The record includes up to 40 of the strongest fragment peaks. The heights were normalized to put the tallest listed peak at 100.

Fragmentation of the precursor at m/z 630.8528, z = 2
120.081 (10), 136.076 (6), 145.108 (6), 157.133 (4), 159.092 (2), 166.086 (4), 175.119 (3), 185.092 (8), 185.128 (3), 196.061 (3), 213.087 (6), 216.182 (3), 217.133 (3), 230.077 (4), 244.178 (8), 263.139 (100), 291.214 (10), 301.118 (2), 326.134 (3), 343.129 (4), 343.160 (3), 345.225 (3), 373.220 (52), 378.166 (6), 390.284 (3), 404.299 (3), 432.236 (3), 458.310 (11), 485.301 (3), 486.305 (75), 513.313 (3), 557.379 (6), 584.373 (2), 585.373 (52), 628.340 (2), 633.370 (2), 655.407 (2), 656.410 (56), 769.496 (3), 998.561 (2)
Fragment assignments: 166.086 y1, 263.139 y2, 378.166 y3, 244.178 b1, 373.220 b2, 486.305 b3, 585.373 b4, 656.410 b5, 769.496 b6, 998.561 b8, 216.182 a1, 345.225 a2, 458.310 a3, 557.379 a4, 157.133 int AI-CO, 185.092 int DP-CO, 185.128 int AI, 213.087 int DP, 230.077 int ND, 343.160 int IND, 120.081 imm(F), 145.108 tag ion
Assignment: [iTRAQ4plex]-VEIVAINDPF, 0.99
Molecular formula: C56[13C]3H93N12[15N]O17; Theoretical neutral mass: 1259.6883 Da; Share of listed intensity explained: 88%; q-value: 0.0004; Precursor neutral mass: 1259.691 Da; Residues whose order the peaks leave open: none

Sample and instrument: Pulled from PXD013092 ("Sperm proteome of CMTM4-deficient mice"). Sampled organism(s): Mus musculus. Conditions of this sample: material: sperm; itraq mix: Cmtm4 knockout and wild type. Enzymatic digestion was performed using trypsin. Instrument: Q Exactive.